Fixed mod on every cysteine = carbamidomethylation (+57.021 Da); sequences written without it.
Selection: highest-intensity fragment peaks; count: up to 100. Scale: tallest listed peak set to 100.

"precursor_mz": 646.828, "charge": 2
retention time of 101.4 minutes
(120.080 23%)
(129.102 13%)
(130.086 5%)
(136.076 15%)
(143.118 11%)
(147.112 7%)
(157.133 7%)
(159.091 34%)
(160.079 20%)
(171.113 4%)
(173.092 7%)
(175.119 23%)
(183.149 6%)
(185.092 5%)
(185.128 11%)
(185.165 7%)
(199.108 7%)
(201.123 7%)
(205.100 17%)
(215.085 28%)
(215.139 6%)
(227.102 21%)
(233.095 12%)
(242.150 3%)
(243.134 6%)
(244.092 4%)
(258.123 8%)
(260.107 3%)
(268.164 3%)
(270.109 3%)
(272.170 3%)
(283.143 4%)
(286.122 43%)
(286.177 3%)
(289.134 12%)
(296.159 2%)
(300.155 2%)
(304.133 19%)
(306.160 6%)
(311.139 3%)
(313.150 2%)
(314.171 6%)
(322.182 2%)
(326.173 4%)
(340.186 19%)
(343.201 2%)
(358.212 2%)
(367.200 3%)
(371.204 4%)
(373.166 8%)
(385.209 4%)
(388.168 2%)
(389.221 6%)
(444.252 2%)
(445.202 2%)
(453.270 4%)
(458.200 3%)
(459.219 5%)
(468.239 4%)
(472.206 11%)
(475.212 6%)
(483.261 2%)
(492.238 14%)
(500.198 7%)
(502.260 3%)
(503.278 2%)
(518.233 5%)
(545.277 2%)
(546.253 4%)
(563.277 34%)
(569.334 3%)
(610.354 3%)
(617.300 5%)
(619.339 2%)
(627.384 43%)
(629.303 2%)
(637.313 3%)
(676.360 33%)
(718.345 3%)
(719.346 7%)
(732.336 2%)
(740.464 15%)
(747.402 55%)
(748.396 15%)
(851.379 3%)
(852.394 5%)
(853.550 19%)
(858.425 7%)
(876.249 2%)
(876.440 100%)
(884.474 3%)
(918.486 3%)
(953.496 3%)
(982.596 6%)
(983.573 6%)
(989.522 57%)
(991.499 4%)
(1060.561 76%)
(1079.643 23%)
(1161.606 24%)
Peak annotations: y1 = 175.119, y2 = 306.160, y3 = 492.238, y4 = 563.277, y5 = 676.360, y6 = 747.402, y7 = 876.440, y8 = 989.522, y9 = 1060.561, y10 = 1161.606, b2 = 233.095, b3 = 304.133, b6 = 617.300, y2-NH3 = 289.134, y3-NH3 = 475.212, y7-H2O = 858.425, b2-H2O = 215.085, b3-H2O = 286.122, a2 = 205.100, int(AL-CO) = 157.133, int(TA) = 173.092, int(AL) = 185.128, int(LE-CO) = 215.139, int(LE) = 243.134, int(AW) = 258.123, int(TAL-H2O) = 268.164, int(TAL) = 286.177, int(ALE-H2O) = 296.159, int(ALE) = 314.171, int(ALEA) = 385.209, imm(W) = 159.091
Peptide: MTALEAIAWMR (confidence 0.99)
PTMs: none; Calculated monoisotopic mass: 1291.6417 Da; Matched intensity: 59%; Cleavages seen: 10 of 10; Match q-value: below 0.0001; From protein: protein-tyrosine-phosphatase (g.37799, A0A1B6FLS9); Residues: 324-334; Measured neutral mass: 1291.641 Da; Order not fixed by the main ion series: none

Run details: Experimental condition: organism: Cuerna striata; material: spermatostyles (pooled from several males); extract: SDS-PAGE gel slice, in-gel tryptic digest; fraction: gel slice 2. Peptides were produced with trypsin as the protease. Acquisition was done on Orbitrap Fusion Lumos.